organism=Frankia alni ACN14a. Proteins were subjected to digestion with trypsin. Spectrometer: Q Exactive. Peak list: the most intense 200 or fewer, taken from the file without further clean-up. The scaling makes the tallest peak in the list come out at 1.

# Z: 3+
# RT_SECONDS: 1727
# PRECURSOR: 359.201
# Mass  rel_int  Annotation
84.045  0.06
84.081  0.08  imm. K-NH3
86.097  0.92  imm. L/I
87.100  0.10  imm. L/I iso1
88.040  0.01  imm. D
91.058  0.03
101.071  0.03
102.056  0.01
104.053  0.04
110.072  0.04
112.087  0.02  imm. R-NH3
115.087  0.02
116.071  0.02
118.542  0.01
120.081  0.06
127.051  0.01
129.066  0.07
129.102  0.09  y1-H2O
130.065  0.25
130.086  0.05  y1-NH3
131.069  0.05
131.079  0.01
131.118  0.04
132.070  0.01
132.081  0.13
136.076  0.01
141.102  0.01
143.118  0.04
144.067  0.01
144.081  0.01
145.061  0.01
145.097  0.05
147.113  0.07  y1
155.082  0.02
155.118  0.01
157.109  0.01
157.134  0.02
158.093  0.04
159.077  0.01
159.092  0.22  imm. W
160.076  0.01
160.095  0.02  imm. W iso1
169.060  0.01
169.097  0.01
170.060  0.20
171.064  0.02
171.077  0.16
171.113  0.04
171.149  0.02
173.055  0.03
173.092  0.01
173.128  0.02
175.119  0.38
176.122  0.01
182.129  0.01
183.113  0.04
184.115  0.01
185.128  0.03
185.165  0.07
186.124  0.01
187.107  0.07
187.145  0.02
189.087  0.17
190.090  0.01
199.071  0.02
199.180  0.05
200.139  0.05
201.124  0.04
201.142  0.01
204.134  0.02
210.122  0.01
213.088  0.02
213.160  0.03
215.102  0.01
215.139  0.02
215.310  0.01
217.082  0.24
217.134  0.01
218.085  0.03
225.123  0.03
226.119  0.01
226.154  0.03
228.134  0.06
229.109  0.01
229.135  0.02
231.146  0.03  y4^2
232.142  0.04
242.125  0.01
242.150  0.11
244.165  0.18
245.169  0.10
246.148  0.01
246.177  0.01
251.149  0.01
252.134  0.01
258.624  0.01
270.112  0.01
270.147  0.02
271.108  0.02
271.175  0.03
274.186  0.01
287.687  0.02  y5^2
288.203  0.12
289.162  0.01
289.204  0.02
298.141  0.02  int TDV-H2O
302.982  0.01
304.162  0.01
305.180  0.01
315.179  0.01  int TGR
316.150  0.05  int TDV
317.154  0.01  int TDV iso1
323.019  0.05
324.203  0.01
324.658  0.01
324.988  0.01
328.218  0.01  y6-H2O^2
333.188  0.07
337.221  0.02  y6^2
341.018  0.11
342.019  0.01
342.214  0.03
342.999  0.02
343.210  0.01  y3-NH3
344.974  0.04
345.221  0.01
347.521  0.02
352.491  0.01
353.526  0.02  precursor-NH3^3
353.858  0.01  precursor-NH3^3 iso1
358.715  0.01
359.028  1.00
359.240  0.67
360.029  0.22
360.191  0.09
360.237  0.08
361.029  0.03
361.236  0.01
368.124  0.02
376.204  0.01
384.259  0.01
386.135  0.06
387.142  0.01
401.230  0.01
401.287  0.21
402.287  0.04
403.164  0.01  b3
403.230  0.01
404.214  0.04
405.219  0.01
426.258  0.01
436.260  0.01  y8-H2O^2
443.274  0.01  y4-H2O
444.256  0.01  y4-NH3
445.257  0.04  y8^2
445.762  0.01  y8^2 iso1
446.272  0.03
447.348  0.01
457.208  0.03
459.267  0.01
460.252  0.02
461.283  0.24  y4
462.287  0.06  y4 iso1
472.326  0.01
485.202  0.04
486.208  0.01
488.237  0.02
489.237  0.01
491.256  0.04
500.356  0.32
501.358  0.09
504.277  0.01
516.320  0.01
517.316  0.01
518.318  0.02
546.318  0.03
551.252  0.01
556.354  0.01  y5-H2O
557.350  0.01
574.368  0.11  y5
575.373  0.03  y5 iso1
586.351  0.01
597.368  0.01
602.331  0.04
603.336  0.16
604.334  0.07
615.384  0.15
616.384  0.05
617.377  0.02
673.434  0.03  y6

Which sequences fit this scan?
1) WTDVLTGRK (0.99)

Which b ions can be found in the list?
b3.

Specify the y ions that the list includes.
y1, y4, y5, y6 and y8.